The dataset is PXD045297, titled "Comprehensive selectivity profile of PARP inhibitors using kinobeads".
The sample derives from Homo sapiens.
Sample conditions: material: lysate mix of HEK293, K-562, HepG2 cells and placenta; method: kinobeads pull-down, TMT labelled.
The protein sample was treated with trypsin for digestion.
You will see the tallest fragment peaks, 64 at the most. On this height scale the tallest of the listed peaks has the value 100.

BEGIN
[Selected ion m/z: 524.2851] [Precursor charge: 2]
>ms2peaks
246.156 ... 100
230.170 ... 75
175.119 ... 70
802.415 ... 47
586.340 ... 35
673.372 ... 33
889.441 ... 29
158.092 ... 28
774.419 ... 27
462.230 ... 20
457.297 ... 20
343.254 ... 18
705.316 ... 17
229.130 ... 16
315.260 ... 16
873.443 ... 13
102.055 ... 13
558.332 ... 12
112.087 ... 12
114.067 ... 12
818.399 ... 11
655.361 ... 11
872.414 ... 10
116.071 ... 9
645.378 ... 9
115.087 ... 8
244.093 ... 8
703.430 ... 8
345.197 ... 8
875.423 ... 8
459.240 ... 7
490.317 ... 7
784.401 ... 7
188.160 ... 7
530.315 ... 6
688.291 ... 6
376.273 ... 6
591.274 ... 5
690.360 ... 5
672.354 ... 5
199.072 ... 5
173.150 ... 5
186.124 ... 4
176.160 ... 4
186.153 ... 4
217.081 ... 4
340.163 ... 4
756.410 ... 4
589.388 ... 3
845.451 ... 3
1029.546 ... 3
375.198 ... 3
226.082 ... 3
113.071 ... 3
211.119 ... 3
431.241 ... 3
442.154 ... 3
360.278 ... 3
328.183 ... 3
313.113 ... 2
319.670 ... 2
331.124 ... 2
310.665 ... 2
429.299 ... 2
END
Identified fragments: 175.119 y1, 246.156 y2, 375.198 y3, 462.230 y4, 591.274 y5, 705.316 y6, 343.254 b1, 457.297 b2, 586.340 b3, 673.372 b4, 802.415 b5, 873.443 b6, 158.092 y1-NH3, 229.130 y2-NH3, 688.291 y6-NH3, 655.361 b4-H2O, 784.401 b5-H2O, 315.260 a1, 429.299 a2, 645.378 a4, 774.419 a5, 845.451 a6, 199.072 internal-ES-H2O, 217.081 internal-ES, 226.082 internal-NE-H2O, 244.093 internal-NE, 313.113 internal-NES-H2O, 331.124 internal-NES, 102.055 imm. E, 112.087 imm. R-NH3, 230.170 intact tag
Matches:
* (+229.16)-LNESEAR - 99%
Modified residues: a TMT 6/10/11-plex tag on the N-terminus
Chemical formula: C40[13C]4H75N12[15N]O16
Matched intensity: 75%
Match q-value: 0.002
Neutral mass: 1046.556 Da
Residues the ladder does not order: none